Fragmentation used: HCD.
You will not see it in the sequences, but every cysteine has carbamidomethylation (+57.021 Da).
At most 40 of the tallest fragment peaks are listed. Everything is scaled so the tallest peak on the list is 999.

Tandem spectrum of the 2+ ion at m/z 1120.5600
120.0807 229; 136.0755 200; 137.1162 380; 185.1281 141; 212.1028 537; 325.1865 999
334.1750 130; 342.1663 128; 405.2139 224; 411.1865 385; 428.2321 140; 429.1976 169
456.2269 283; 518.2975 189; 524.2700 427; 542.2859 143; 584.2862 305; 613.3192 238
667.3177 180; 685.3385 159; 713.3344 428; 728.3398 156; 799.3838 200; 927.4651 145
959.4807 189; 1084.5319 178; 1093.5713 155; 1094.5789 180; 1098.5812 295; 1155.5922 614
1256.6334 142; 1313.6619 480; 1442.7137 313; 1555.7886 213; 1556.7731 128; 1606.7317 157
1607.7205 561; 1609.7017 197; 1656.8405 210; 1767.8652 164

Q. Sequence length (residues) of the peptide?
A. Peptide length = 21 residues.

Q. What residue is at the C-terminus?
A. Asparagine [N].

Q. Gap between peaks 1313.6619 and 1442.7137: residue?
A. Peak-to-peak difference 129.0518; matches glutamate (E), residue mass 129.0426.

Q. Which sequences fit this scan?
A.
* PNLMQTLEGTPVFVHAGPFAN	high, 99%

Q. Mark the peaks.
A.
325.1865,b3
1155.5922,y11
212.1028,b2
1313.6619,y13
713.3344,y7
1442.7137,y14
584.2862,b5
456.2269,b4
120.0807,imm(F)
1555.7886,y15
1656.8405,y16
959.4807,y9
667.3177,b6-H2O
1767.8652,y17-NH3
685.3385,b6
927.4651,b8
1256.6334,y12
428.2321,a4

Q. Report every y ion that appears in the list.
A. y7, y9, y11, y12, y13, y14, y15 and y16.

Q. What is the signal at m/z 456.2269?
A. The ion observed at m/z 456.2269 is b4. It represents the first 4 residues (PNLM), charge 1+.

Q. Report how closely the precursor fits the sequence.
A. -1.8 ppm, based on a calculated m/z of 1120.5621.